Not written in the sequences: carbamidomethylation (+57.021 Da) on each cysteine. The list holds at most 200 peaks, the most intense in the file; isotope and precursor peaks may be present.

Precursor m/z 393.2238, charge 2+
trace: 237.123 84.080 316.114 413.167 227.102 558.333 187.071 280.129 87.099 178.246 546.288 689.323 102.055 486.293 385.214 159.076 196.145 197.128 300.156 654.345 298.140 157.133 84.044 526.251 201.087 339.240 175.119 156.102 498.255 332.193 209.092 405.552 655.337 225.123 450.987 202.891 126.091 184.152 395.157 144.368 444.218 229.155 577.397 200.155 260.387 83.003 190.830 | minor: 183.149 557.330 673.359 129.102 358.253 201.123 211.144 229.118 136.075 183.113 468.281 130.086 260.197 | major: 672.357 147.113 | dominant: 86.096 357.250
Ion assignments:
- imm(L/I), 86.096
- y3, 357.250
- y6, 672.357
- y1, 147.113
- internal PI-CO, 183.149
- y5, 557.330
- y6 iso1, 673.359
- y1-H2O, 129.102
- y3 iso1, 358.253
- a2, 201.123
- internal PI, 211.144
- b2, 229.118
- y4-H2O, 468.281
- y1-NH3, 130.086
- y2, 260.197
- imm(K-NH3), 84.080
- internal DAE, 316.114
- internal DAEP, 413.167
- internal EP, 227.102
- y5 iso1, 558.333
- internal DA, 187.071
- internal AEP-H2O, 280.129
- imm(L/I) iso1, 87.099
- imm(E), 102.055
- y4, 486.293
- internal DA-CO, 159.076
- b3, 300.156
- y6-H2O, 654.345
- internal AEP, 298.140
- imm(E-H2O), 84.044
- b5, 526.251
- internal AE, 201.087
- y3-H2O, 339.240
- a5, 498.255
- internal EP-H2O, 209.092
- y6-NH3, 655.337
- internal PI-CO iso1, 184.152
Ranked matches: {"IDAEPIK": 0.99}
Modified residues: none
Formula: C35H60N8O12
Calculated monoisotopic mass: 784.4331 Da

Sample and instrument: The analysed material came from Prevotella intermedia ATCC 25611 = DSM 20706. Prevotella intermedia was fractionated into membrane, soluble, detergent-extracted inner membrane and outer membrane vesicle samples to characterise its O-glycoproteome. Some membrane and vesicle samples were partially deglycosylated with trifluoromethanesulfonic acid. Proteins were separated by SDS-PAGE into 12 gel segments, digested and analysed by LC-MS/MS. Recorded for this sample: strain: ATCC 25611. Digestion of the proteins employed trypsin. Instrument used: Orbitrap Fusion Lumos.